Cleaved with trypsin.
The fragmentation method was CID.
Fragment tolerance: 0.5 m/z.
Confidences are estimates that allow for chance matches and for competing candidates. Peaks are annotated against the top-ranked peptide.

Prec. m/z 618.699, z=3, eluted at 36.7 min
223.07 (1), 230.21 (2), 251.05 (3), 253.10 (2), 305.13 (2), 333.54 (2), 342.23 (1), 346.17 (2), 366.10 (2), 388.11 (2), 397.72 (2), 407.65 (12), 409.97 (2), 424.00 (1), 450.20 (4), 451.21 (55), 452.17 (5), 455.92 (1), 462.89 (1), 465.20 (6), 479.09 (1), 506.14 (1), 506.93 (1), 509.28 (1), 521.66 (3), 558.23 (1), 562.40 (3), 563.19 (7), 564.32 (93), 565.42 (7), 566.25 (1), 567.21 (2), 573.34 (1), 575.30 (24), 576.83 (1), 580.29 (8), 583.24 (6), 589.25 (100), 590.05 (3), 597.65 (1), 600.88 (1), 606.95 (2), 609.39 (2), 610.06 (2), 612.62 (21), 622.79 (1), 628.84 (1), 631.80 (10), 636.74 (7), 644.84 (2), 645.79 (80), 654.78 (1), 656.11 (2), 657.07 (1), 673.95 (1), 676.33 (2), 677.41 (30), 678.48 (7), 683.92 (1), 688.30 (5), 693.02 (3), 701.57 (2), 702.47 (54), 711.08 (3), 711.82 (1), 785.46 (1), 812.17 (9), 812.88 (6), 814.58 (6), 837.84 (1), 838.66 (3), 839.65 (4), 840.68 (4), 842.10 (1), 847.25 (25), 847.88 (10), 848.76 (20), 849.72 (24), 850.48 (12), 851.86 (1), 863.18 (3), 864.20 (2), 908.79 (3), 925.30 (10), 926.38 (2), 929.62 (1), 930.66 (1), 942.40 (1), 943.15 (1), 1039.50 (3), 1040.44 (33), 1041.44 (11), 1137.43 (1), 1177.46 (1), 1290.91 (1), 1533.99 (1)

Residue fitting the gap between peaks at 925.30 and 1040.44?
gap=115.14; residue=aspartate (D); residue mass=115.03

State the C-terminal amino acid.
Lysine (K)

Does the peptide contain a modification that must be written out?
Yes (an iTRAQ 8-plex tag on the N-terminus and an iTRAQ 8-plex tag on K10).

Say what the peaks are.
y4 2+ 407.65, y1 451.21, y5 2+ 465.20, y6 2+ 521.66, y2 564.32, y2 M+1 565.42, b7-H2O 2+ 580.29, b2 583.24, b7 2+ 589.25, parent-H2O 3+ 612.62, b8 2+ 645.79, y3 677.41, y3 M+1 678.48, b9 2+ 702.47, b4 812.17, y4 814.58, b5 925.30, b5 M+1 926.38, b6 1040.44, b6 M+1 1041.44

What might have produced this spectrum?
{"[+304.2054]-FMTQLDHLIK[+304.2054]": "99%"}

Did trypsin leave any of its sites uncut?
No, none.